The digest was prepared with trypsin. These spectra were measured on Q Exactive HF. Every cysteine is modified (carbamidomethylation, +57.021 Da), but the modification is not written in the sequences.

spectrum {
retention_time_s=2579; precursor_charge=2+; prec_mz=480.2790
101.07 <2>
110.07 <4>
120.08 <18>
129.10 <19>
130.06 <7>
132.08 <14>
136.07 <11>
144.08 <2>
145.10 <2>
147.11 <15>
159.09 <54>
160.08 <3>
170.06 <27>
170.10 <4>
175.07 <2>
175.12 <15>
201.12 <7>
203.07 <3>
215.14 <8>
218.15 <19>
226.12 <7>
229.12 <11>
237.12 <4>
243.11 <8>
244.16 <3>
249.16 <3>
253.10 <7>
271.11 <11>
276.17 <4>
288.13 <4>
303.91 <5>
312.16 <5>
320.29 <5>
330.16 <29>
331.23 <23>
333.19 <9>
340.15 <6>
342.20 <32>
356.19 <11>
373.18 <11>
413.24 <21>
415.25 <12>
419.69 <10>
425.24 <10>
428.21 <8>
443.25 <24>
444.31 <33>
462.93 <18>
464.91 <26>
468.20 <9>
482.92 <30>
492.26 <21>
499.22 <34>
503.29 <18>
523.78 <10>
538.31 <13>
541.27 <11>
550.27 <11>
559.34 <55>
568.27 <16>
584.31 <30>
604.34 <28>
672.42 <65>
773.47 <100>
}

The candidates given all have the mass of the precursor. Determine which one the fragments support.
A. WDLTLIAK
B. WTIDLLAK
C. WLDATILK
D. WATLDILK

B

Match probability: 0.99
Explained peaks:
y1-H2O: 129.10
y1: 147.11
W immonium: 159.09
y2-NH3: 201.12
y2: 218.15
b2: 288.13
int. TID: 330.16
y3: 331.23
int. IDL: 342.20
int. DLLA: 413.24
int. TIDL: 443.25
y4: 444.31
y5: 559.34
y6: 672.42
y7: 773.47